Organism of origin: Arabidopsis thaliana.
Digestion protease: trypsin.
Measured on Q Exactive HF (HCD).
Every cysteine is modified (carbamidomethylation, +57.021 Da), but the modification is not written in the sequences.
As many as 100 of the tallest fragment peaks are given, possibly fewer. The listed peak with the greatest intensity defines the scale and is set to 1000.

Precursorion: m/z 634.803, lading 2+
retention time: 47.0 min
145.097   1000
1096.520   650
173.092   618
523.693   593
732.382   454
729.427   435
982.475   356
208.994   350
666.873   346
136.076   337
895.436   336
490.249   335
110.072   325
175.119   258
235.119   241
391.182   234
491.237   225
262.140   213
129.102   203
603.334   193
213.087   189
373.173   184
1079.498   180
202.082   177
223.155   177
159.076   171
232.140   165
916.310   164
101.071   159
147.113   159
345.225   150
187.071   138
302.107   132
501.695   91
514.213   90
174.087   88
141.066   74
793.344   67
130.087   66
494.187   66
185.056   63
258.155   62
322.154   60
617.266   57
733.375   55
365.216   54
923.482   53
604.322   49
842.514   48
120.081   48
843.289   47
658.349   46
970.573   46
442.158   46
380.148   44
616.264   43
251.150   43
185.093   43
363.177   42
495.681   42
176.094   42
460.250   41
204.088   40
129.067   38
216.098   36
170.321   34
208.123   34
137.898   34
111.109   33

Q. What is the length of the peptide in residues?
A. The peptide is 11 residues long.

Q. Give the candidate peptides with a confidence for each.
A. TANSYEIVEDK
Estimated probability: 99%

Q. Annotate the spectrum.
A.
147.11: y1
262.14: y2
391.18: y3
490.25: y4
603.33: y5
732.38: y6
895.44: y7
982.48: y8
1096.52: y9
173.09: b2
129.10: y1-H2O
130.09: y1-NH3
373.17: y3-H2O
1079.50: y9-NH3
145.10: a2
174.09: internal NS-CO
202.08: internal NS
380.15: internal SYE
494.19: internal NSYE
136.08: immonium Y

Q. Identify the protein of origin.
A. PLAC8 family protein (AN1_LOCUS12417, A0A5S9XAY0), residues 467 to 477 (not unique: other genes encoding it, 6).